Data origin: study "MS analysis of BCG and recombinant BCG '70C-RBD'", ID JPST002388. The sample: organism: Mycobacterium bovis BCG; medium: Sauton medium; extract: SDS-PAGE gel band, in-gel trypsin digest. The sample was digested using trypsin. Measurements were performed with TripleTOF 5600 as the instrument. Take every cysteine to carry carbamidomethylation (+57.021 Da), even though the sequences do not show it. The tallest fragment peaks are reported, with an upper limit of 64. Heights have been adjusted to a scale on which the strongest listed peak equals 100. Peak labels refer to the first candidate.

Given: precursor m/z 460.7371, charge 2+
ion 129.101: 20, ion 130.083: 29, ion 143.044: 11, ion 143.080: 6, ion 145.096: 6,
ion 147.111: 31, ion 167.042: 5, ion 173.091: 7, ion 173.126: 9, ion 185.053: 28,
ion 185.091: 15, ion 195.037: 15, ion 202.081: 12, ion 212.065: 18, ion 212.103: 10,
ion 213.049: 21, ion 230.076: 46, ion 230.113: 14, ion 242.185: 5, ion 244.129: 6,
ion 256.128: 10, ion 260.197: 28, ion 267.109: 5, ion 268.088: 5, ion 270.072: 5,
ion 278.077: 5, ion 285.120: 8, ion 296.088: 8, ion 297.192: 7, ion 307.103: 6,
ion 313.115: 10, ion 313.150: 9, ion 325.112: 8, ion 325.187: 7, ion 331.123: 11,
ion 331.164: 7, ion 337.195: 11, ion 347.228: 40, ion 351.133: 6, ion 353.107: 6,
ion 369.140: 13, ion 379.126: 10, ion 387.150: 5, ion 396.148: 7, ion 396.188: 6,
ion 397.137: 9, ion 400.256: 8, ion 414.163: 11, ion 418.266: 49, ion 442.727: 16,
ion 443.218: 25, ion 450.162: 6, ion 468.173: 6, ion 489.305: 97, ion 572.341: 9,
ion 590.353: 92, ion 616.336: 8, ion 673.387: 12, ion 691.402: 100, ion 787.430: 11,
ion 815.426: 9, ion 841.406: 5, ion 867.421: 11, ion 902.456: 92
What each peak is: {"129.101": "y1-H2O", "143.080": "int. AA", "145.096": "int. TA-CO", "147.111": "y1", "173.091": "int. TA", "202.081": "a2", "212.065": "b2-H2O", "212.103": "int. AAS-H2O", "213.049": "b2-NH3", "230.076": "b2", "230.113": "int. AAS", "242.185": "y2-H2O", "244.129": "int. TAA", "260.197": "y2", "313.115": "b3-H2O", "331.123": "b3", "331.164": "int. TAAS", "337.195": "y7-H2O(2+)", "347.228": "y3", "400.256": "y4-H2O", "414.163": "b4-H2O", "418.266": "y4", "489.305": "y5", "572.341": "y6-H2O", "590.353": "y6", "673.387": "y7-H2O", "691.402": "y7", "787.430": "y8-H2O"}
ID: DNTTAASLK
Reliability: 0.99
Also possible: none
Modified residues: none | Elemental formula: C37H65N11O16 | Theoretical neutral mass: 919.4611 Da | Error: -1.5 ppm | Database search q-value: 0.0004 | Neutral mass: 919.460 Da | Order taken from the database: D1-N2